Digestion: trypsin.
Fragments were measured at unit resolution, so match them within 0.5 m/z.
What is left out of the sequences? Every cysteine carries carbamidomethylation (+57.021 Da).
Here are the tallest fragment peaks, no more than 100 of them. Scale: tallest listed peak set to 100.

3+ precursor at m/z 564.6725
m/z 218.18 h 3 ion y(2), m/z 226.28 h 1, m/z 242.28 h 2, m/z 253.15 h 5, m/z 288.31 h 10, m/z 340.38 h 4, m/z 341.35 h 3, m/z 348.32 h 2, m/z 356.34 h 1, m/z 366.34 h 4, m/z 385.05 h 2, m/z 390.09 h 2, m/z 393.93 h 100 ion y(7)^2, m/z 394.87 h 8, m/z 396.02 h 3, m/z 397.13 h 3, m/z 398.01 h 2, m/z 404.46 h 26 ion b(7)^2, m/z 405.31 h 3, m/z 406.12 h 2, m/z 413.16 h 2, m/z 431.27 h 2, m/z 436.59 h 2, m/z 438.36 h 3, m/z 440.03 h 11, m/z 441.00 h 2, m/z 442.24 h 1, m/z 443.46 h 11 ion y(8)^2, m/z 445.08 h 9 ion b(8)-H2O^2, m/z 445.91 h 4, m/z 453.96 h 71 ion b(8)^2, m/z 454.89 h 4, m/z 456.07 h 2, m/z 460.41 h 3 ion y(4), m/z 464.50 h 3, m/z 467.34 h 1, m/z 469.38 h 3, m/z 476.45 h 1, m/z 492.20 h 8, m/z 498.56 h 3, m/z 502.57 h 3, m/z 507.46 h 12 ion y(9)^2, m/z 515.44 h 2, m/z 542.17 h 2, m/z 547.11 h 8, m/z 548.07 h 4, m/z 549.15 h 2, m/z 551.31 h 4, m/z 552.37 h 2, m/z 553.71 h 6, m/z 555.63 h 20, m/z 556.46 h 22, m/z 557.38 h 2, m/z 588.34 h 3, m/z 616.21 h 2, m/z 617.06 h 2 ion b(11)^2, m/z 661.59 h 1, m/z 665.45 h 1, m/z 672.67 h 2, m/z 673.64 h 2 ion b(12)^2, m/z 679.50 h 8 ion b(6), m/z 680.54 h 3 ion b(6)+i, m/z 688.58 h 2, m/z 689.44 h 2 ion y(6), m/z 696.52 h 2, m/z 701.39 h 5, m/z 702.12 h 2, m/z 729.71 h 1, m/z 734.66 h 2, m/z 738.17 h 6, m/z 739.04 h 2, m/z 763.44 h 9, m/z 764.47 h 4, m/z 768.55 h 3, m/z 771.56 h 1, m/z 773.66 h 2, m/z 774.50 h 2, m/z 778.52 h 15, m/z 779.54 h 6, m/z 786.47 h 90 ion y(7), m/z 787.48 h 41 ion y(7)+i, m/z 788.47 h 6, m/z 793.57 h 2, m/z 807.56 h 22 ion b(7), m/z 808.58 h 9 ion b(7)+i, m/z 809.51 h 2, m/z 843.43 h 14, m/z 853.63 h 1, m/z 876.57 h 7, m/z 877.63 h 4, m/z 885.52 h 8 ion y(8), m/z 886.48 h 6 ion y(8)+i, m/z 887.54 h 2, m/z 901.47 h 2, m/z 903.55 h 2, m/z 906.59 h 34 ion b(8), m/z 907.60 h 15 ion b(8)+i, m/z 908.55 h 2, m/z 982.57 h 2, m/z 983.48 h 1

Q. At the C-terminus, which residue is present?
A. Lysine [K].

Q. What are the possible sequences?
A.
1. KPQLVIQVPQTIEAK (0.98)

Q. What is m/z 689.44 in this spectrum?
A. At m/z 689.44 the ion is y(6), which denotes the last 6 residues (QTIEAK), charge 1+.